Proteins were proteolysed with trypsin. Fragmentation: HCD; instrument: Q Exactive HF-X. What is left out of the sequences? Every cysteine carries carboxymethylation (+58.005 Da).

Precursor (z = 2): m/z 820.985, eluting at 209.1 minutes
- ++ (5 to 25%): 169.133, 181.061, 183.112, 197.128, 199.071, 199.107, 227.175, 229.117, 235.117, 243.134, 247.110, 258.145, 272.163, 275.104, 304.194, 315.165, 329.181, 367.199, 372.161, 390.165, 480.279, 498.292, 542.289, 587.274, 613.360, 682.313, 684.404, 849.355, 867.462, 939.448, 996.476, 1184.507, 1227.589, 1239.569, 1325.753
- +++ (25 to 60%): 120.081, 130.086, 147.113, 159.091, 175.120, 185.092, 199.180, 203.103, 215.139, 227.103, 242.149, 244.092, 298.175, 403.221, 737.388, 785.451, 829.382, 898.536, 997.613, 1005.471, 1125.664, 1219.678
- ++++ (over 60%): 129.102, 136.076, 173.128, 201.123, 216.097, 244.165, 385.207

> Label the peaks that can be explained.
y1-18 at 129.102, y1-17 at 130.086, y1 at 147.113, b2-18 at 185.092, b2 at 203.103, y2 at 244.165, b3-18 at 298.175, int(SIQ) at 329.181, b4-18 at 385.207, b4 at 403.221, b5-18 at 498.292, y6 at 684.404, y7 at 785.451, y8 at 898.536, y9 at 997.613, y10 at 1125.664

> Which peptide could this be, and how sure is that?
TTLSIQVLTAQQLPK - 99%

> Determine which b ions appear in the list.
b2 and b4.

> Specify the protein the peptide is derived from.
Phosphoinositide phospholipase C (PLCD3, U3DD26, Callithrix jacchus), residues 662 to 676.